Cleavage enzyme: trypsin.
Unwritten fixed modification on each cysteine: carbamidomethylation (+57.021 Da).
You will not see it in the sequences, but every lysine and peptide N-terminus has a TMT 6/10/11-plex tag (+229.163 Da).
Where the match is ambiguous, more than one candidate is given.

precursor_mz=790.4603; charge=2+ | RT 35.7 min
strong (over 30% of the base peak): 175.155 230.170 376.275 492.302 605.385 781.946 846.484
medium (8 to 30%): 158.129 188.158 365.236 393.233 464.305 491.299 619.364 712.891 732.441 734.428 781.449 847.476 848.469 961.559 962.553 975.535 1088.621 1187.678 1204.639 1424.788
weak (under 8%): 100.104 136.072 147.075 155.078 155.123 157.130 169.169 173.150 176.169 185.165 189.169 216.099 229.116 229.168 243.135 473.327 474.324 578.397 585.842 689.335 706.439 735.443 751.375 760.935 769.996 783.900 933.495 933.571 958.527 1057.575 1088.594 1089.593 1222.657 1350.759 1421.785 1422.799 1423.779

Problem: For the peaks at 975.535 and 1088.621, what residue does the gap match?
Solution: gap=113.086; residue=leucine or isoleucine (L/I); residue mass=113.084

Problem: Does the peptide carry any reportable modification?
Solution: No.

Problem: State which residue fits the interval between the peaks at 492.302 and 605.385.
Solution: The distance between the peaks is 113.083, which fits the residue mass of leucine or isoleucine (L/I), 113.084.

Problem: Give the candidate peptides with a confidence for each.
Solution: YVIENLQDK
Match probability: 99%
Alternatives: n/a

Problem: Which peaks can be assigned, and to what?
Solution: [(376.275, "y1"), (491.299, "y2"), (619.364, "y3"), (732.441, "y4"), (846.484, "y5"), (975.535, "y6"), (1088.621, "y7"), (1187.678, "y8"), (393.233, "b1"), (492.302, "b2"), (605.385, "b3"), (734.428, "b4"), (848.469, "b5"), (961.559, "b6"), (1089.593, "b7"), (1204.639, "b8"), (585.842, "y8-NH3++"), (365.236, "a1"), (464.305, "a2"), (781.449, "prec-H2O++"), (781.946, "prec-NH3++"), (243.135, "internal IE"), (230.170, "tag ion")]

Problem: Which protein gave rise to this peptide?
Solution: Nucleoside phosphorylase domain-containing protein (HaLaN_06738, A0A699YWQ2, Haematococcus lacustris), residues 90 to 98.

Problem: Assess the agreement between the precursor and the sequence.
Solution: From the calculated m/z, 790.4584, an error of +2.4 ppm follows.

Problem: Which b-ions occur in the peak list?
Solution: b1, b2, b3, b4, b5, b6, b7 and b8.